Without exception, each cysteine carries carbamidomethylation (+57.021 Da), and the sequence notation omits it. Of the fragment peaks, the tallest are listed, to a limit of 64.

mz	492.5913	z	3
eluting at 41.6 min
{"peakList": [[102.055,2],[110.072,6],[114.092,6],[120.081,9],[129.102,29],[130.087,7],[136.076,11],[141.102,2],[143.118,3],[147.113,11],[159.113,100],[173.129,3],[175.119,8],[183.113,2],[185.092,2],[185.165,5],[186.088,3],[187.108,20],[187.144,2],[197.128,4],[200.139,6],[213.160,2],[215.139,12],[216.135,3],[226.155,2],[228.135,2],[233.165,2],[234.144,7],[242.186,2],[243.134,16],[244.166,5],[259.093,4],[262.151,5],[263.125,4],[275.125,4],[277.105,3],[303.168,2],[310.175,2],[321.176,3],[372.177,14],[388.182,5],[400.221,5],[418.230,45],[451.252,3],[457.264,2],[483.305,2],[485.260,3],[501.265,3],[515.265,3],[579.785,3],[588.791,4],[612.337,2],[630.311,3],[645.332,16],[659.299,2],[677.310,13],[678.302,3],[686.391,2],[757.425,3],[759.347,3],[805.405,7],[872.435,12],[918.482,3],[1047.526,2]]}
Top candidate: SVLEEIKGSDPSSK
Probability: 99%
Elemental formula: C62H106N16O25
Precursor mass error: +0.4 ppm
Bond coverage: 10 of 13
Source protein: tRNA (32-2'-O)-methyltransferase regulator THADA (Thada, A8C756)
Taxon: Mus musculus
Observed mass: 1474.752 Da
Order taken from the database: S1-V2, G8-D10
Identified fragments:
mz,ion
102.055,imm. E
129.102,y1-H2O
130.087,y1-NH3
147.113,y1
159.113,a2
185.092,int(PS)
185.165,int(VL-CO)
187.108,b2
213.160,int(VL)
215.139,int(LE-CO)
216.135,y2-H2O
234.144,y2
242.186,int(IK)
243.134,int(LE)
259.093,int(EE)
303.168,y3-H2O
321.176,y3
372.177,int(LEE)
388.182,int(KGSD)
400.221,y4-H2O
418.230,y4
485.260,int(LEEI)
515.265,y10-H2O++
579.785,y11-H2O++
588.791,y11++
645.332,y12++
659.299,y7-H2O
677.310,y7
805.405,y8
918.482,y9
1047.526,y10

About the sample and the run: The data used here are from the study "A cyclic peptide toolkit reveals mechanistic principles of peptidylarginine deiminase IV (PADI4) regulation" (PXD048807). Taxonomy: Mus musculus. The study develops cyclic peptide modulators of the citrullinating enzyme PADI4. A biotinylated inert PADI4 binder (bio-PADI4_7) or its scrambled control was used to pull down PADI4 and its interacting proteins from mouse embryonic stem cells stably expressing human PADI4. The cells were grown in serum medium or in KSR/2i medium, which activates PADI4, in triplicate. Sample conditions: strain: E14 mouse embryonic stem cells; material: cell lysate; genotype: stable expression of human PADI4; extract: cyclic peptide pull-down. Proteolytic enzyme: trypsin. Instrument: Q Exactive, HCD.